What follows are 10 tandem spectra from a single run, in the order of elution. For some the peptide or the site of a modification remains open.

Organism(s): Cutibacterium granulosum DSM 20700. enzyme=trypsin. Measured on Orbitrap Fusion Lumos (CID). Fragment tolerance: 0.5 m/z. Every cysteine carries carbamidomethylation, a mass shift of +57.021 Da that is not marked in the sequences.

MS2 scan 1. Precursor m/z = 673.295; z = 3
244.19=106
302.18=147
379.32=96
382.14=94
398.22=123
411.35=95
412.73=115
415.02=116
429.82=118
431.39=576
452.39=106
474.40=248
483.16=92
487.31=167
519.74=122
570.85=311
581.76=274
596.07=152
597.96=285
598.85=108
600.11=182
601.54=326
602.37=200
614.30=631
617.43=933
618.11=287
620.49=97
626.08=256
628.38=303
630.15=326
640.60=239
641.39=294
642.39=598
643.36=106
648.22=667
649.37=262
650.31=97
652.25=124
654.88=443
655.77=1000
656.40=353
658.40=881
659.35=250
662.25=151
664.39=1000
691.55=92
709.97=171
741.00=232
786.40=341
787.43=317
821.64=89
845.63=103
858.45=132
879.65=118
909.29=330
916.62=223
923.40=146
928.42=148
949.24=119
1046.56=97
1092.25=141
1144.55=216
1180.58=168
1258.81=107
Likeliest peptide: unknown

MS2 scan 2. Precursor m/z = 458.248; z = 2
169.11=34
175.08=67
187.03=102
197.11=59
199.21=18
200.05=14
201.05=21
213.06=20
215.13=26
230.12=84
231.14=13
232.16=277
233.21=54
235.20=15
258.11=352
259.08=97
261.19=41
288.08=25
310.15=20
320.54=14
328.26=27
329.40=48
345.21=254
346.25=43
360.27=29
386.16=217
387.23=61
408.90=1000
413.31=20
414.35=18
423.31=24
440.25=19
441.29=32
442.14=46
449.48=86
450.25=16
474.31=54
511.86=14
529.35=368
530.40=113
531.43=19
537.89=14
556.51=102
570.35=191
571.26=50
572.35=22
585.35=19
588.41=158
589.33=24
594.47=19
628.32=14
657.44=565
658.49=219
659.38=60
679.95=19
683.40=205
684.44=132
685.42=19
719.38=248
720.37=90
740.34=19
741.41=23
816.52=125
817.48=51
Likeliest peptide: VPMNWLR, 90%
Taxon: Cutibacterium granulosum
Fragment matches:
y1 175.08
y2 288.08
y3 474.31
y4 588.41
y5 719.38
y5^2 360.27
y6 816.52
y6^2 408.90
b2 197.11
b3 328.26
b4 442.14
b6 741.41
y4-H2O 570.35
a2 169.11
precursor-H2O^2 449.48
y4 isotope 589.33
y5 isotope 720.37
y6 isotope 817.48

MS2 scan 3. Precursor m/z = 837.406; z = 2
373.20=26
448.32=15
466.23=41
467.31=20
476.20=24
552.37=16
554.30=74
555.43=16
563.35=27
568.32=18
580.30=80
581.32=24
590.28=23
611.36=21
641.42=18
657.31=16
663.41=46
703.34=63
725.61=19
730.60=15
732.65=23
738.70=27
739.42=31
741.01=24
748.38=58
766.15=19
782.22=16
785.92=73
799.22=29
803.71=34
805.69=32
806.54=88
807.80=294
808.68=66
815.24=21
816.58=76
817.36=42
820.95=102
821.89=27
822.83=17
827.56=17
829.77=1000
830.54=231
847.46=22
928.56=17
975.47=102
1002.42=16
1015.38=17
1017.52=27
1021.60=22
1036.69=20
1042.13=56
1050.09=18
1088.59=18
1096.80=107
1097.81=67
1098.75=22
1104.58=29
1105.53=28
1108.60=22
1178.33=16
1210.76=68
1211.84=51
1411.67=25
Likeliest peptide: no confident match

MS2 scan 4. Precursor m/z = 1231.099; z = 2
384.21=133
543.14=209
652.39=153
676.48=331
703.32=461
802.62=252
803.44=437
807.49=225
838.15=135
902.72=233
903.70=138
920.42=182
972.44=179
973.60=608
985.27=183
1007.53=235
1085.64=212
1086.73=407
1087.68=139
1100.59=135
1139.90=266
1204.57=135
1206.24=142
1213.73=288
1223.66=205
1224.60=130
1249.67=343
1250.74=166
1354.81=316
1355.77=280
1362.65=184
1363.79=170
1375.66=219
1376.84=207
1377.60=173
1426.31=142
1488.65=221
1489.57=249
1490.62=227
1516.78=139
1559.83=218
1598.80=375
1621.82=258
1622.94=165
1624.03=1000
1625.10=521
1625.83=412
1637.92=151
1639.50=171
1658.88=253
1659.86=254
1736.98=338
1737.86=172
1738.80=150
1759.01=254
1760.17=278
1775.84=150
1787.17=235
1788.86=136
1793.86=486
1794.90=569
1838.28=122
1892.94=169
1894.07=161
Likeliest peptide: no reliable match

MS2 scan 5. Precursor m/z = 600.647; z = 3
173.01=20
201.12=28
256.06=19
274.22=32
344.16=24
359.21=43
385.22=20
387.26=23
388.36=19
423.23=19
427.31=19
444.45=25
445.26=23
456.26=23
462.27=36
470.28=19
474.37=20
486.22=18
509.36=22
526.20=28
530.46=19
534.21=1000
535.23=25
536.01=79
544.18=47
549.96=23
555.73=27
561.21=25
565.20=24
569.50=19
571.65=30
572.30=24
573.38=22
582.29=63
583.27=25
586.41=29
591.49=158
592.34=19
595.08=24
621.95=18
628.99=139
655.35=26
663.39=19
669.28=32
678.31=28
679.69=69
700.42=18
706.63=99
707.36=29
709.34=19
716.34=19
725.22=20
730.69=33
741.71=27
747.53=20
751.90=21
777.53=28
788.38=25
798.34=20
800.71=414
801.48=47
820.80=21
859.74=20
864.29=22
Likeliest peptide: SIPFVWFPGSVHDGVR, 99%
Fragment matches:
y2 274.22
y9^2 462.27
y10^2 536.01
y11^2 628.99
y13^2 751.90
y14^2 800.71
y14^3 534.21
b2 201.12

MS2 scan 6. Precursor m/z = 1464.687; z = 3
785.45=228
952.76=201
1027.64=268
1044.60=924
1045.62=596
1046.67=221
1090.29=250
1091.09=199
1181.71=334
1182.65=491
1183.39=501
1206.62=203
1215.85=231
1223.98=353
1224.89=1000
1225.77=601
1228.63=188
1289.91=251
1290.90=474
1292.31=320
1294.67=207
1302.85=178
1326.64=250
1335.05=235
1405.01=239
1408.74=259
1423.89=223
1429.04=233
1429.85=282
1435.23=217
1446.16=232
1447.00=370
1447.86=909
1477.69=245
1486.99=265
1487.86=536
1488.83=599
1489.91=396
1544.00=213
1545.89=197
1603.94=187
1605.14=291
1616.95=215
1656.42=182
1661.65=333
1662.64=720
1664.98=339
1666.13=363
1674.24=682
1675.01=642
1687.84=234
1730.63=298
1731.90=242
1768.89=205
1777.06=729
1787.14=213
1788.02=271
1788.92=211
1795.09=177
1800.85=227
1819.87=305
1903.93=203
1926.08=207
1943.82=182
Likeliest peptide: none found

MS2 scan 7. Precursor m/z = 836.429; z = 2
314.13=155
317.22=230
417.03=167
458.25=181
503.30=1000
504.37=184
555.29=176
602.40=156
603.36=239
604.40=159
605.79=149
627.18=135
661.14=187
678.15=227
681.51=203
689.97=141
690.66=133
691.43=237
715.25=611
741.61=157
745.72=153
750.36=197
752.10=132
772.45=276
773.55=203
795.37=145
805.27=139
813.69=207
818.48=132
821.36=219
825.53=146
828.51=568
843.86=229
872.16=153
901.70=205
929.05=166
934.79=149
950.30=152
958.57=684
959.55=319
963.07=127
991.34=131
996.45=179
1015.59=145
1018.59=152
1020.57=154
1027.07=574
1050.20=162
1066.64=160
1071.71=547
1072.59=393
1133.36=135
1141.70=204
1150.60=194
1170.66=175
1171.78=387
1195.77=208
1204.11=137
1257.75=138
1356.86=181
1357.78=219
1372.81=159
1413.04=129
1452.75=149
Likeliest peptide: no reliable match

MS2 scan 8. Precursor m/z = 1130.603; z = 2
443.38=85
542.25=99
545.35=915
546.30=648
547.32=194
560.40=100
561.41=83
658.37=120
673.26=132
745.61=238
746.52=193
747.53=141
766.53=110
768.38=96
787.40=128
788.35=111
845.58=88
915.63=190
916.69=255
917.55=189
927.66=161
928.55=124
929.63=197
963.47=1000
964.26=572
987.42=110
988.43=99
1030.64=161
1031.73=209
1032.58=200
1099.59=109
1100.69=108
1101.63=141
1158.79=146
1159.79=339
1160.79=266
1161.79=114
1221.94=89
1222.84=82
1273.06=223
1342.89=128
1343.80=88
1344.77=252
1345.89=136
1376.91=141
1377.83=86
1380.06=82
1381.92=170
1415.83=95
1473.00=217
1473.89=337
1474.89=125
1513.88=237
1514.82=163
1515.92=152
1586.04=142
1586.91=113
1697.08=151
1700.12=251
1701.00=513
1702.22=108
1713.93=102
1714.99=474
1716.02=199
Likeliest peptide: not identified

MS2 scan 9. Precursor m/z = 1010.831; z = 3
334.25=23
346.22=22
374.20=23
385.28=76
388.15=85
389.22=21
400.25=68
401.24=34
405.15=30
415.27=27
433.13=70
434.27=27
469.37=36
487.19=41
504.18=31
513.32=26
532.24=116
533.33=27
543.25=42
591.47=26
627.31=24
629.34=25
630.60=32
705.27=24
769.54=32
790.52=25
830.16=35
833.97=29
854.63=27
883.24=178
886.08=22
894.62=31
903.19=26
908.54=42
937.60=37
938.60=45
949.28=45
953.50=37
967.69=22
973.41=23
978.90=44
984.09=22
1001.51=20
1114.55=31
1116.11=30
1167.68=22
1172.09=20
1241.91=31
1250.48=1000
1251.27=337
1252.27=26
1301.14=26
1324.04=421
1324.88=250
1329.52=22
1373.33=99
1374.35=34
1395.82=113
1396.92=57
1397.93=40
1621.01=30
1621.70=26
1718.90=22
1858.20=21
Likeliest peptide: ADVVFPVCLLEETSGTFLDWEHRPGR, 90%
Taxon: Cutibacterium granulosum
Fragment matches:
y7 937.60
y7^2 469.37
y14^2 830.16
y15^2 894.62
y21^2 1250.48
y22^2 1324.04
y22^3 883.24
y23^2 1373.33
b4 385.28
b5 532.24
b6 629.34
b9 1001.51
b10 1114.55
b16 1718.90
y11-H2O 1395.82
b5 isotope 533.33
y11-H2O isotope 1396.92

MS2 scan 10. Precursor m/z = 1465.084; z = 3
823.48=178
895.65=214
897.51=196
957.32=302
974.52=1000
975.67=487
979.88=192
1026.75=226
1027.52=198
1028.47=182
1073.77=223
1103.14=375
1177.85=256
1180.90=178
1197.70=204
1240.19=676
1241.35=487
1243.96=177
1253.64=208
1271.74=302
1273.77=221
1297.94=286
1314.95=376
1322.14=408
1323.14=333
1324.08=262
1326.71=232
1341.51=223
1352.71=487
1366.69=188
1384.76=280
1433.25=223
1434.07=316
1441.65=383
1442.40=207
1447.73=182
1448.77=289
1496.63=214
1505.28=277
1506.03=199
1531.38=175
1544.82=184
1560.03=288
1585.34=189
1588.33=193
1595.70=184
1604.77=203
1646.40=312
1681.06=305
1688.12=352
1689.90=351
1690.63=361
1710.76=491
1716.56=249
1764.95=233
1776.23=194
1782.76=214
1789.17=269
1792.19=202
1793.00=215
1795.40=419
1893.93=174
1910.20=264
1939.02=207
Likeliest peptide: unassigned